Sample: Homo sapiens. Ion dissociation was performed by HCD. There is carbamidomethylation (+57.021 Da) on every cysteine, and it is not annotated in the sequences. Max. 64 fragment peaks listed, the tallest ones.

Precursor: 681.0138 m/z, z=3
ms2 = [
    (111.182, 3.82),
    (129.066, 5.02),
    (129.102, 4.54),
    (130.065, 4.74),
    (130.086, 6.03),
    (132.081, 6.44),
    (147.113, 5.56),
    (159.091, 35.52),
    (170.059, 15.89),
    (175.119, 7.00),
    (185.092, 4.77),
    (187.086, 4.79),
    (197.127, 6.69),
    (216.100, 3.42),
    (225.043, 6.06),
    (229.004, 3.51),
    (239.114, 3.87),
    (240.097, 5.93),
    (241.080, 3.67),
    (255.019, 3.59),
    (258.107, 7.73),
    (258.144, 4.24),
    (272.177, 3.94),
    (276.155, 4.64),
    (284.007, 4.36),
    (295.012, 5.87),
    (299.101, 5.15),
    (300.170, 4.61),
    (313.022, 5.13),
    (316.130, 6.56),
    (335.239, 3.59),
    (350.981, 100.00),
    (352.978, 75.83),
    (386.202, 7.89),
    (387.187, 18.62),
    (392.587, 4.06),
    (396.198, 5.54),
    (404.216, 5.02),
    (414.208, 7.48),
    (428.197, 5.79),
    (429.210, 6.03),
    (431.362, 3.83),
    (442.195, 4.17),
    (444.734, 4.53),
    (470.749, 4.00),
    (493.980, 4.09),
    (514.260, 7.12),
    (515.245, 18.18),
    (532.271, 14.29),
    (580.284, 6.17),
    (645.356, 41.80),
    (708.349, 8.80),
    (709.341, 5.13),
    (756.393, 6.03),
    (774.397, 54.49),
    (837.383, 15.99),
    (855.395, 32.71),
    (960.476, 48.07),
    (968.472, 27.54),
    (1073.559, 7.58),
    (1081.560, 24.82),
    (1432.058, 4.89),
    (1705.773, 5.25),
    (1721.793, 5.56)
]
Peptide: EQRPSQELLWELQQEK [secure]
Modifications: none
Chemical formula: C89H141N25O30
Monoisotopic mass: 2040.0276 Da
Protein: Caspase recruitment domain-containing protein 9 (CARD9, Q9H257)
Species: Homo sapiens
Interpreted peaks:
y1-H2O 129.102
y1-NH3 130.086
y1 147.113
imm W 159.091
internal PS 185.092
internal SQ 216.100
b2-H2O 240.097
b2-NH3 241.080
b2 258.107
y2-H2O 258.144
internal LW-CO 272.177
y2 276.155
internal LW 300.170
internal WE 316.130
y3-H2O 386.202
y3-NH3 387.187
b3-H2O 396.198
y3 404.216
b3 414.208
b7²⁺ 428.197
internal LWE 429.210
internal PSQE 442.195
y4-H2O 514.260
y4-NH3 515.245
y4 532.271
b5-H2O 580.284
y5 645.356
b6-H2O 708.349
y6-H2O 756.393
y6 774.397
b7-H2O 837.383
b7 855.395
y7 960.476
b8 968.472
y8 1073.559
b9 1081.560